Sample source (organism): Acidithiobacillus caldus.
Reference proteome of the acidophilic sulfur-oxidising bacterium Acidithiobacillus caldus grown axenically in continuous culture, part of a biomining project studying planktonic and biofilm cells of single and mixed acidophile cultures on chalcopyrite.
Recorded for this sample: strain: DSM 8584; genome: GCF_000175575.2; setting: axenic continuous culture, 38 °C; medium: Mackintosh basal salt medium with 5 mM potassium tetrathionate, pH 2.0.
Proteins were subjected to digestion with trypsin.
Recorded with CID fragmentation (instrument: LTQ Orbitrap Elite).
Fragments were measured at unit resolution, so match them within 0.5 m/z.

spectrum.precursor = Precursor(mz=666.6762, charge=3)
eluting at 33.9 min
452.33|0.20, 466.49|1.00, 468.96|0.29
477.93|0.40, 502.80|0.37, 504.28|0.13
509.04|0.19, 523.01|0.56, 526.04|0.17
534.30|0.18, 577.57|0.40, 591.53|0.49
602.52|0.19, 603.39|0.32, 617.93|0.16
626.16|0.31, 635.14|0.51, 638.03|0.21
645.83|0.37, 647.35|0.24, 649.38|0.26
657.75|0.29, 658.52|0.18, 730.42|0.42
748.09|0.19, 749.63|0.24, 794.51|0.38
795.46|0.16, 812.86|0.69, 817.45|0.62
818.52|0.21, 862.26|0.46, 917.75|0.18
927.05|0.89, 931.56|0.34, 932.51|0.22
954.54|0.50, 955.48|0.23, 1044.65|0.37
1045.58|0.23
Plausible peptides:
* SQERPPVHIHSPEEVEK [99%]
Formula: C86H136N26O29
Intensity explained: 67%
Bonds covered: 10 of 16
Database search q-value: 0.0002
Source protein: Methionine aminopeptidase (map, A0A1E7YTF0)
Location: 5-21
Measured neutral mass: 1997.007 Da
Peak labels:
452.33|0.20 <unknown>, 466.49|1.00 <b(8)^2>, 468.96|0.29 <y(8)-H2O^2>
477.93|0.40 <y(8)^2>, 502.80|0.37 <unknown>, 504.28|0.13 <y(4)>
509.04|0.19 <unknown>, 523.01|0.56 <b(9)^2>, 526.04|0.17 <unknown>
534.30|0.18 <y(9)^2>, 577.57|0.40 <unknown>, 591.53|0.49 <b(10)^2>
602.52|0.19 <unknown>, 603.39|0.32 <unknown>, 617.93|0.16 <unknown>
626.16|0.31 <unknown>, 635.14|0.51 <b(11)^2>, 638.03|0.21 <y(16)^3>
645.83|0.37 <unknown>, 647.35|0.24 <unknown>, 649.38|0.26 <unknown>
657.75|0.29 <unknown>, 658.52|0.18 <unknown>, 730.42|0.42 <y(6)>
748.09|0.19 <b(13)^2>, 749.63|0.24 <y(13)^2>, 794.51|0.38 <b(7)>
795.46|0.16 <b(7) M+1>, 812.86|0.69 <b(14)^2>, 817.45|0.62 <y(7)>
818.52|0.21 <y(7) M+1>, 862.26|0.46 <b(15)^2>, 917.75|0.18 <b(16)-H2O^2>
927.05|0.89 <unknown>, 931.56|0.34 <b(8)>, 932.51|0.22 <b(8) M+1>
954.54|0.50 <y(8)>, 955.48|0.23 <y(8) M+1>, 1044.65|0.37 <b(9)>
1045.58|0.23 <b(9) M+1>